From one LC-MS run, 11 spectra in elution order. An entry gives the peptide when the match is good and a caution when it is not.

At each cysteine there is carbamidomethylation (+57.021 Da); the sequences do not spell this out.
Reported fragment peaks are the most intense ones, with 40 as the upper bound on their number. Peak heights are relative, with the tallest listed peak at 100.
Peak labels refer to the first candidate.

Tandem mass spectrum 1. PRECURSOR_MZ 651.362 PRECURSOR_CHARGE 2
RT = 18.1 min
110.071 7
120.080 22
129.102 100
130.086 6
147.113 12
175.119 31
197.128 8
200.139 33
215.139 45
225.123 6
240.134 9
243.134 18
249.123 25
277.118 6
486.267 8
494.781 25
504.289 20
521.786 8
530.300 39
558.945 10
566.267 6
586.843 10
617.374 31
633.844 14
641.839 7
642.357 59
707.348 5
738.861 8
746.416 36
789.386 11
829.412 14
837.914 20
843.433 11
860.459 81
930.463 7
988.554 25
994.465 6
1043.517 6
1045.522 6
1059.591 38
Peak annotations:
mz,ion
860.459,y7
642.357,precursor-H2O++
215.139,a2
530.300,y9++
1059.591,y9
746.416,y6
200.139,internal AK
175.119,y1
617.374,y5
494.781,y8++
988.554,y8
504.289,y4
243.134,b2
843.433,y7-NH3
586.843,y10++
521.786,y9-NH3++
486.267,y8-NH3++
225.123,b2-H2O
Peptide matches:
1) EIAKNELSNKR (very strong, 99%)

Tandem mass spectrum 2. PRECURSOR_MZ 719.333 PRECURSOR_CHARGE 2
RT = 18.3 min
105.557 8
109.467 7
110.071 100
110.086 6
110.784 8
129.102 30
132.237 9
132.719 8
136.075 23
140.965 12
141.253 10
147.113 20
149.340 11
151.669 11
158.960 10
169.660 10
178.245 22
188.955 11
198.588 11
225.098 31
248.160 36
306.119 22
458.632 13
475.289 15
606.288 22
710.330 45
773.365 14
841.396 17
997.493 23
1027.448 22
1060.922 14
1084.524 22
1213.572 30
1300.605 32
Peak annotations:
mz,ion
110.071,imm. H
710.330,precursor-H2O++
248.160,y2
1300.605,y13
225.098,b2
129.102,y1-H2O
1213.572,y12
997.493,y10
136.075,imm. Y
1084.524,y11
1027.448,b11
147.113,y1
841.396,y8
Peptide matches:
1) HSESGVSTGNAYTK (very strong, 99%)

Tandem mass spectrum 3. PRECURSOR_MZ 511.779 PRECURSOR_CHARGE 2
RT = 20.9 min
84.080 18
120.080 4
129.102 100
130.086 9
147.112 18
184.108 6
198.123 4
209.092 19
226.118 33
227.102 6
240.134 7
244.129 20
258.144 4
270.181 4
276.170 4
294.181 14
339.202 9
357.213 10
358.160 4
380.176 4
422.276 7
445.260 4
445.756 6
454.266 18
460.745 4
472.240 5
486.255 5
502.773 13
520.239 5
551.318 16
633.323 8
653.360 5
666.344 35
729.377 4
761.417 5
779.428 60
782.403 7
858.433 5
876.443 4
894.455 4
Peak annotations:
mz,ion
129.102,y1-H2O
779.428,y6
666.344,y5
226.118,b2-H2O
244.129,b2
454.266,y7++
147.112,y1
84.080,imm. K-NH3
551.318,y4
294.181,y2
502.773,precursor-H2O++
357.213,b3
339.202,b3-H2O
130.086,y1-NH3
422.276,y3
240.134,internal EK-H2O
445.756,y7-NH3++
227.102,b2-NH3
520.239,internal DEKF
472.240,b4
761.417,y6-H2O
858.433,b7-H2O
486.255,internal KLDE
258.144,internal EK
358.160,internal LDE
729.377,b6
120.080,imm. F
876.443,b7
445.260,y7-H2O++
276.170,y2-H2O
Peptide matches:
1) DKLDEKFK (very strong, 99%)

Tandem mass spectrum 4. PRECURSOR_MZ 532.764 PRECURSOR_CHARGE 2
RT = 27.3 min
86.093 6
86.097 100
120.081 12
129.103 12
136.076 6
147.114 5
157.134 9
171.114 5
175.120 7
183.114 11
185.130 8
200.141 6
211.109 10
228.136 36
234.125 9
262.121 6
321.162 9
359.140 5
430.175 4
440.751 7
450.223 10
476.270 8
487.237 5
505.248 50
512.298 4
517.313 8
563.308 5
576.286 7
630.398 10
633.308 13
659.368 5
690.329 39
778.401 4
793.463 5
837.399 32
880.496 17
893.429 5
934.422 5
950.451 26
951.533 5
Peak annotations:
mz,ion
86.097,imm. L/I
505.248,y4
690.329,y7
228.136,b2
837.399,y8
633.308,y6
129.103,y1-H2O
120.081,imm. F
211.109,b2-NH3
234.125,internal NF-CO
576.286,y5
200.141,a2
262.121,internal NF
147.114,y1
487.237,y4-H2O
359.140,internal PTC
934.422,y9-NH3
Peptide matches:
1) INFGGAPTCK (very strong, 99%)
Likely interfering peptide: LASYLDKVR [z=2] - y1 175.120, b2 185.130, y4 517.313, y5 630.398, y6 793.463, y7 880.496, y8 951.533

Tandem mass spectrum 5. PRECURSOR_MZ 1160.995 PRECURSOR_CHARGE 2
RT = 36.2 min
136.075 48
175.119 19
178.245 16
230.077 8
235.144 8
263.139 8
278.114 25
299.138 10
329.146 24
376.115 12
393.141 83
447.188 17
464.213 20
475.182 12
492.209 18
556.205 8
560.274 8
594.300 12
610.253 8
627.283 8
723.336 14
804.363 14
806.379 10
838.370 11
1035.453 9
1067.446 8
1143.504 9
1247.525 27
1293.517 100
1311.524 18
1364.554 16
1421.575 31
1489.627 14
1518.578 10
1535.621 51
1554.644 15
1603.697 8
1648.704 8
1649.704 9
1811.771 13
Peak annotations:
mz,ion
393.141,b3
1535.621,y14-H2O
136.075,imm. Y
278.114,b2
329.146,internal NDV
464.213,a4
175.119,y1
492.209,b4
723.336,y6
1811.771,y16-H2O
376.115,b3-NH3
594.300,y5
475.182,b4-NH3
1649.704,y15-NH3
263.139,internal VY
1648.704,y15-H2O
235.144,internal VY-CO
230.077,internal ND
Peptide matches:
1) YNDVYINGAPMNDMESGQFR (strong, 90%)

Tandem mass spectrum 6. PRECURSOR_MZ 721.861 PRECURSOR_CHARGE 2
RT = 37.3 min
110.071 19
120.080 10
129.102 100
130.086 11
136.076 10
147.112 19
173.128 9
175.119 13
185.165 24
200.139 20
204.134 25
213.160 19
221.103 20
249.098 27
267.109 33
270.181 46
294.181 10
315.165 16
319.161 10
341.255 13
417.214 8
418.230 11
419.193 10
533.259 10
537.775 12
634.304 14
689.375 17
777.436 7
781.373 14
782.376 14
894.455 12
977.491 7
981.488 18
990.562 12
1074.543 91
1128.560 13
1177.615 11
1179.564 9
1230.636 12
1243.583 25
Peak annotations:
mz,ion
129.102,y1-H2O
204.134,y2
1243.583,y11
200.139,b2
147.112,y1
981.488,y9
315.165,b3
634.304,y6
781.373,y7
1128.560,y10
894.455,y8
418.230,y4
130.086,y1-NH3
319.161,y3
120.080,imm. F
533.259,y5
Peptide matches:
1) AKDFSLFTDVDGK (very strong, 99%)

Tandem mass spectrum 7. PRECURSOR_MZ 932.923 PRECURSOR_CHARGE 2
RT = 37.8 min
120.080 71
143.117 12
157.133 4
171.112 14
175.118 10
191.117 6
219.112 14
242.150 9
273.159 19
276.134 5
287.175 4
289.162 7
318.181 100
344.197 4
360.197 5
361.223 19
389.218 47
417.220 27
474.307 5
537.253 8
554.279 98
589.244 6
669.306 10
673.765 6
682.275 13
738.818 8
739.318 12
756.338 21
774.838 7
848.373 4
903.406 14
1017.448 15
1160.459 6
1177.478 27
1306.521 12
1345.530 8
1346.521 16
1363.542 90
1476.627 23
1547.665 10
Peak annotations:
mz,ion
318.181,b3
554.279,y5
1363.542,y12
120.080,imm. F
389.218,b4
1177.478,y10
417.220,y4
1476.627,y13
756.338,y7
361.223,a4
1346.521,y12-NH3
1017.448,y9
171.112,b2
903.406,y8
219.112,internal FA
682.275,y12++
1306.521,y11
739.318,y7-NH3
143.117,a2
669.306,y6
175.118,y1
1547.665,y14
242.150,internal AIG
738.818,y13++
1345.530,y12-H2O
537.253,y5-NH3
289.162,y2
673.765,y12-NH3++
191.117,internal FA-CO
1160.459,y10-NH3
589.244,y10++
360.197,y3
Peptide matches:
1) GLFAIGECNFSDHGANR (very strong, 99%)

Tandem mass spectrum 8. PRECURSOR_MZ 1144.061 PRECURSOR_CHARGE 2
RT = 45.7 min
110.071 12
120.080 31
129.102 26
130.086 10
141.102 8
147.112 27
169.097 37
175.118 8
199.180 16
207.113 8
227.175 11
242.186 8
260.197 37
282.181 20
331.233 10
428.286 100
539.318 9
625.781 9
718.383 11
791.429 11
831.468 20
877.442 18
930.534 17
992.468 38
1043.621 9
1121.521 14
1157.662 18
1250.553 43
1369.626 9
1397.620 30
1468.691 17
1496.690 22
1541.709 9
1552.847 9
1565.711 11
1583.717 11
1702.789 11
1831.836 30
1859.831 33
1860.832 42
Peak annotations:
mz,ion
428.286,y4
1250.553,b10
1860.832,b15 isotope
992.468,b8
169.097,internal PA
260.197,y2
1859.831,b15
120.080,imm. F
1831.836,a15
1397.620,b11
147.112,y1
129.102,y1-H2O
1496.690,b12
282.181,internal PAL
877.442,b7
1468.691,a12
199.180,a2
227.175,b2
791.429,y7
1583.717,b13
1565.711,b13-H2O
130.086,y1-NH3
331.233,y3
539.318,y5-H2O
1369.626,a11
625.781,b10++
141.102,internal PA-CO
242.186,y2-H2O
Peptide matches:
1) ILYDRTDDEEFVSFEPALK (very strong, 99%)

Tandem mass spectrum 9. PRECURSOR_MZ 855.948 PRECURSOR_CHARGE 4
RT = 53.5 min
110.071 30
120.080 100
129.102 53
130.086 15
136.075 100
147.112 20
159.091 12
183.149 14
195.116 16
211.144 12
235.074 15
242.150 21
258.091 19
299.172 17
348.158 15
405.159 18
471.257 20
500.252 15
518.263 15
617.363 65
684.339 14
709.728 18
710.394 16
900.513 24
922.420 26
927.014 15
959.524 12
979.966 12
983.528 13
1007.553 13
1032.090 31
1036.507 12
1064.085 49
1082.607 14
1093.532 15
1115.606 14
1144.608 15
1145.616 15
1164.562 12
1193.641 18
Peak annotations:
mz,ion
136.075,imm. Y
120.080,imm. F
617.363,y6
129.102,y1-H2O
1064.085,y19++
1032.090,y19-CH4SO++
110.071,imm. H
922.420,b8
242.150,internal LQ
471.257,internal PTSGK
147.112,y1
258.091,internal PC
1193.641,y22++
405.159,internal PCF
709.728,y19+++
348.158,b3
500.252,b5-H2O
518.263,b5
1145.616,y10 isotope
130.086,y1-NH3
235.074,b2
1144.608,y10
183.149,internal LP-CO
1007.553,y9
211.144,internal LP
Peptide matches:
1) M(ox)SIGLPCFISATPLGM(ox)LTLLQHYNIPTSGKK (strong, 90%)

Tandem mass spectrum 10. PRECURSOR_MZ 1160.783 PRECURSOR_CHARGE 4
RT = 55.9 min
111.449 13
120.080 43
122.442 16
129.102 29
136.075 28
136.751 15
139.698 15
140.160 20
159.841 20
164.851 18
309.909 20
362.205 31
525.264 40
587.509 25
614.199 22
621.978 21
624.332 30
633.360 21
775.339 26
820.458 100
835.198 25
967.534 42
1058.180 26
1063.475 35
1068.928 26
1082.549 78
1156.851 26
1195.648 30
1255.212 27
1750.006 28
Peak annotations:
mz,ion
820.458,y8
1082.549,y10
120.080,imm. F
967.534,y9
525.264,y5
1063.475,b26+++
362.205,y4
624.332,y6
1195.648,y11
129.102,y1-H2O
136.075,imm. Y
Peptide matches:
1) VDKPNCRPEEVYEM(ox)VFDLM(ox)CDLNATEEQLDFPVVYGSAK (weak, 60%)

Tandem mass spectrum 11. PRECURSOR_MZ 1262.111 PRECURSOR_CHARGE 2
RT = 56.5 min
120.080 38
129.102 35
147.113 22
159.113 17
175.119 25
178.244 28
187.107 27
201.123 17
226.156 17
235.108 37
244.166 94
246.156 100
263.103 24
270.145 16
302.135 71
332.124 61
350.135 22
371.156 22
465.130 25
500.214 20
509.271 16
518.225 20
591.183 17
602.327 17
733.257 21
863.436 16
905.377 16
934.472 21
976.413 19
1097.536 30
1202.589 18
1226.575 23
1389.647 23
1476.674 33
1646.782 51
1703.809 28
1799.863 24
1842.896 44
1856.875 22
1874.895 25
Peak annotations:
mz,ion
244.166,y2
120.080,imm. F
129.102,y1-H2O
465.130,b4
147.113,y1
976.413,y10
1202.589,y12
226.156,y2-H2O
905.377,y9
Peptide matches:
1) M(ox)DSDLKQFLQVLIAACNGGSDPK (strong, 90%)

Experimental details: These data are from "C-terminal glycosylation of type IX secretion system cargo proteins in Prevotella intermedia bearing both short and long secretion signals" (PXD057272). Taxonomy: Prevotella intermedia ATCC 25611 = DSM 20706. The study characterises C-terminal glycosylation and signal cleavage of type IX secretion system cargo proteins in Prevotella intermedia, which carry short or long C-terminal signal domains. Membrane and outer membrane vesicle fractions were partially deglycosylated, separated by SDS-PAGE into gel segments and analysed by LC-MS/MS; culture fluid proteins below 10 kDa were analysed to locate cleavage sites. Recorded for this sample: strain: ATCC 25611; medium: brain-heart infusion and tryptic soy broth with hemin, vitamin K and cysteine; time: 24 h growth. Cleaved with trypsin. MS instrument: Orbitrap Fusion Lumos.